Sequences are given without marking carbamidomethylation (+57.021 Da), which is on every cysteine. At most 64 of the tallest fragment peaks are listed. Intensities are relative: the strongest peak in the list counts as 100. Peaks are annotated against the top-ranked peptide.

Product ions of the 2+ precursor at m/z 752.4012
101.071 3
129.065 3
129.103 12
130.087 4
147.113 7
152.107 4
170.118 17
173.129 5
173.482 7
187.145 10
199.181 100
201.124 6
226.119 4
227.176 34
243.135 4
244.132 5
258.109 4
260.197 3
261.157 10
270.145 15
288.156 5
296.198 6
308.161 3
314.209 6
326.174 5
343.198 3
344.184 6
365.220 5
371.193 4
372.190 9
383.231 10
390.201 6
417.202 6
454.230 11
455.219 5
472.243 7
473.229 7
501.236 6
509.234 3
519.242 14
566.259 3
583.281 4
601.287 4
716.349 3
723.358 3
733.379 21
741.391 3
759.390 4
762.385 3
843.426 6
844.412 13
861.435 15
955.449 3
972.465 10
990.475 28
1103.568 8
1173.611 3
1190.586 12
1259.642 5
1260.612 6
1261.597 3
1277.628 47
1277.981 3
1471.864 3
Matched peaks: 147.113: y1 +K, 261.157: y2 +N, 390.201: y3 +E, 519.242: y4 +E, 733.379: y5 +K(hib), 861.435: y6 +Q, 990.475: y7 +E, 1103.568: y8 +I, 1190.586: y9 +S, 1277.628: y10 +S, 227.176: b2 +II, 314.209: b3 +S, 129.103: y1-H2O, 130.087: y1-NH3, 244.132: y2-NH3, 372.190: y3-H2O, 501.236: y4-H2O, 716.349: y5-NH3, 843.426: y6-H2O, 844.412: y6-NH3, 972.465: y7-H2O, 1260.612: y10-NH3, 296.198: b3-H2O, 383.231: b4-H2O, 199.181: a2, 173.129: internal IS-CO, 201.124: internal IS, 243.135: internal IE, 258.109: internal EQ, 270.145: internal ISS-H2O, 288.156: internal ISS, 326.174: internal K(hib)E-H2O, 343.198: internal QK(hib), 344.184: internal K(hib)E, 371.193: internal IEQ, 417.202: internal SSIE, 454.230: internal EQK(hib)-H2O, 455.219: internal K(hib)EE-H2O, 472.243: internal EQK(hib), 473.229: internal K(hib)EE, 601.287: internal EQK(hib)E, 101.071: Imm-Q
Possible identities: {"IISSIEQK(hib)EENK": "90%"}
Modifications: hydroxyisobutyrylation on K8
Calculated mass: 1502.7828 Da
Error: +3.4 ppm
Matched intensity: 84%
Cleavages seen: 10 of 11
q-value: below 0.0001
Source protein: 14-3-3 protein epsilon (Ywhae, P62259)
Position in protein: 62-73
Residues whose order the peaks leave open: none

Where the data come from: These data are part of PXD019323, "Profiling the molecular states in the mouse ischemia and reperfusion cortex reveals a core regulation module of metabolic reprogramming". The origin of the sample is Mus musculus. Digestion was done with trypsin. The peptide ions were fragmented by HCD; the mass spectrometer was Q Exactive Plus.